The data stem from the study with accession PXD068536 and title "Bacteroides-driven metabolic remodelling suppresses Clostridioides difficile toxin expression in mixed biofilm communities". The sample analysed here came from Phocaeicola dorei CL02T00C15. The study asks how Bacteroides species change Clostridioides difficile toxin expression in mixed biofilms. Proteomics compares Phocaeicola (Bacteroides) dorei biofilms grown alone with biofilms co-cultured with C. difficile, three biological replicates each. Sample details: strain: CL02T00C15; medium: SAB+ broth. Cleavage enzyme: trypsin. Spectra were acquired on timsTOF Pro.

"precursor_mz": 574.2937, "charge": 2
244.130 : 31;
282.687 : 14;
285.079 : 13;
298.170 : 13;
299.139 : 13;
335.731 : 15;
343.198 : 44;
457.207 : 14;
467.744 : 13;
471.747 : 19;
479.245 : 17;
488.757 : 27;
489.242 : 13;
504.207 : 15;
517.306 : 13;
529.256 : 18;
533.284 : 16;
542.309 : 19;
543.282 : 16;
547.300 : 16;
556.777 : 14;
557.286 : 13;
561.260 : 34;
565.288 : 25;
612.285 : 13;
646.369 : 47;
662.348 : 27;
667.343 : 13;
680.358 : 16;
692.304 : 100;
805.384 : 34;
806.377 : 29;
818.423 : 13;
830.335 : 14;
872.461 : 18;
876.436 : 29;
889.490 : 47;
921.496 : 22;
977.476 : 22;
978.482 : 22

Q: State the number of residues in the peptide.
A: Length: 11 residues.

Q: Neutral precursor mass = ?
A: It is 1146.573 Da, since (m/z − 1.00728) × 2 gives that value.

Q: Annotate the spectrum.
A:
y5: 561.260
y6: 692.304
y7: 805.384
y8: 876.436
y9: 977.476
y9^2: 489.242
b4: 343.198
p-H2O^2: 565.288
y9 iso1: 978.482

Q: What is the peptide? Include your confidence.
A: AVTAIMGDDVR
Est. probability: 99%
Other candidates: none close